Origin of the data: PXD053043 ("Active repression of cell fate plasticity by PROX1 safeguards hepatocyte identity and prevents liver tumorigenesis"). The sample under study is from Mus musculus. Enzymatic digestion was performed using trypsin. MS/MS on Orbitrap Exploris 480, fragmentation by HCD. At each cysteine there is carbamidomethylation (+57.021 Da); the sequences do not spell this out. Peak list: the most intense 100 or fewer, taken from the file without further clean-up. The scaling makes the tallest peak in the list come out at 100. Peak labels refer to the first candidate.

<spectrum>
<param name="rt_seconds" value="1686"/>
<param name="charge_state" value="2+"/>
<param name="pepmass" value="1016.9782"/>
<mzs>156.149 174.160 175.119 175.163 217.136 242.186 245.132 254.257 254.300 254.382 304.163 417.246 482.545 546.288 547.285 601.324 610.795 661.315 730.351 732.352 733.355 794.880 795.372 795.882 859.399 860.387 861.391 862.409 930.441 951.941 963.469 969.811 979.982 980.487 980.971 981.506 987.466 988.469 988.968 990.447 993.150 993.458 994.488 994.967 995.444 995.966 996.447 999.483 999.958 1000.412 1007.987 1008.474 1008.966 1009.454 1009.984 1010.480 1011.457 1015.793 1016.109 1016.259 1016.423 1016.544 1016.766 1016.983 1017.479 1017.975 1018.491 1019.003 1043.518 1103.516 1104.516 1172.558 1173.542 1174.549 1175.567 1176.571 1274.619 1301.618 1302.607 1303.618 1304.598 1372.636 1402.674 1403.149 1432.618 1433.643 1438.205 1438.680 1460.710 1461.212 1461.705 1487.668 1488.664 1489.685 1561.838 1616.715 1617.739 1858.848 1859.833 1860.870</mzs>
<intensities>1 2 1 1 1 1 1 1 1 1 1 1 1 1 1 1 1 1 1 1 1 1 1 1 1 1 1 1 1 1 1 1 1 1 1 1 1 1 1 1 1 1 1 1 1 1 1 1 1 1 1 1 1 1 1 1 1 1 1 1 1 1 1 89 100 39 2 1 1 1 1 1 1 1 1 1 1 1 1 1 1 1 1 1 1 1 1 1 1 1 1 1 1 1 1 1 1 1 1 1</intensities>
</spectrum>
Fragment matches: 175.119 is y1 +R | 304.163 is y2 +E | 417.246 is y3 +L | 546.288 is y4 +E | 661.315 is y5 +D | 732.352 is y6 +A | 861.391 is y7 +E | 990.447 is y8 +E | 1103.516 is y9 +L | 1174.549 is y10 +A | 1432.618 is y12 +EE | 794.880 is y13++ +R | 245.132 is b2 +ML | 601.324 is b5 +AER | 730.351 is b6 +E | 859.399 is b7 +E | 930.441 is b8 +A | 1043.518 is b9 +L | 1172.558 is b10 +E | 1301.618 is b11 +E | 1372.636 is b12 +A | 1487.668 is b13 +D | 1616.715 is b14 +E | 1858.848 is b16 +LE | 217.136 is a2 | 1007.987 is parent-H2O++ | 1008.474 is parent-NH3++ | 1016.983 is parent++ | 733.355 is y6 iso1 | 1017.479 is parent++ iso1 | 1017.975 is parent++ iso2 | 1104.516 is y9 iso1 | 1488.664 is b13 iso1
Assignment: MLAEREEALEEADELER, high
Modifications: none
Chemical formula: C83H137N23O34S
Theoretical neutral mass: 2031.9419 Da
Precursor mass error: -0.0 ppm
Explained intensity: 94%
Bond coverage: 14 of 16
Species: Mus musculus
Observed mass: 2031.942 Da
Order not shown by the fragments: M1-L2, A3-E4